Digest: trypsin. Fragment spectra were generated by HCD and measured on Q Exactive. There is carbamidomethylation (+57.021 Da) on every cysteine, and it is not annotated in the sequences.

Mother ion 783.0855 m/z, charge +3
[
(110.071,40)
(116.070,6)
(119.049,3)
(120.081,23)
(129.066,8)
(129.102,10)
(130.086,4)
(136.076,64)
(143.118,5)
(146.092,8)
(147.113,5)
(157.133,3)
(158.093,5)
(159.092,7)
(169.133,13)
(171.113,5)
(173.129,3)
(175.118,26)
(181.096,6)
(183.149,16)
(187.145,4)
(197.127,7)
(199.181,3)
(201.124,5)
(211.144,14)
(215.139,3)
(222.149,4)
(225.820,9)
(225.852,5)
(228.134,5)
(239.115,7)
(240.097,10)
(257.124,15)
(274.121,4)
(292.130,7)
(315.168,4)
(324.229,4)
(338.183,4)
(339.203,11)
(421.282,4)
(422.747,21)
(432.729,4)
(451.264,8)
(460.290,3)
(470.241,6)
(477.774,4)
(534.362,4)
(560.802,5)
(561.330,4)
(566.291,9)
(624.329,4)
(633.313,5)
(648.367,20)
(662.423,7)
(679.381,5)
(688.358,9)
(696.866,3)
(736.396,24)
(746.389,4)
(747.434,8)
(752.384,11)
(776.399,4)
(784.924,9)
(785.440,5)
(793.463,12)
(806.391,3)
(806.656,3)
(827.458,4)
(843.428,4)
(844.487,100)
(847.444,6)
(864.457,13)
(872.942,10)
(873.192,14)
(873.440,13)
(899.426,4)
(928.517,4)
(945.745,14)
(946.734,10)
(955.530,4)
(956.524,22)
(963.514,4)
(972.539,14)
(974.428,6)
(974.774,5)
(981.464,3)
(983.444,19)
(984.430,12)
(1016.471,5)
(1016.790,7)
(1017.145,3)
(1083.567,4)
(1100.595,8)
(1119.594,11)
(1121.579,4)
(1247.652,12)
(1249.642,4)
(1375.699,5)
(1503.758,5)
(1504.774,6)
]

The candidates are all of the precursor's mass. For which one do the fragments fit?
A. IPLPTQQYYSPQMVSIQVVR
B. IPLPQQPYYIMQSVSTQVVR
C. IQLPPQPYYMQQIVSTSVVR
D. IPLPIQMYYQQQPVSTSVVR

Best fit: D
Matched b and y fragment ions: 4 for A, 5 for B, 6 for C and 21 for D.

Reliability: 98%
Matched peaks:
136.08,Y immonium
158.09,y1-NH3
169.13,internal PV-CO
175.12,y1
183.15,a2
197.13,internal PV
211.14,b2
257.12,internal QQ
292.13,internal YQ
324.23,b3
339.20,internal PIQ
421.28,b4
422.75,y8++
460.29,y4
470.24,internal PIQM
477.77,y9-H2O++
534.36,b5
561.33,y5
648.37,y6
662.42,b6
747.43,y7
793.46,b7
827.46,y8-NH3
843.43,y14++
844.49,y8
955.53,y9-NH3
956.52,b8
972.54,y9
1083.57,y10-NH3
1100.60,y10
1119.59,b9
1247.65,b10
1375.70,b11
1503.76,b12
1504.77,b12 isotope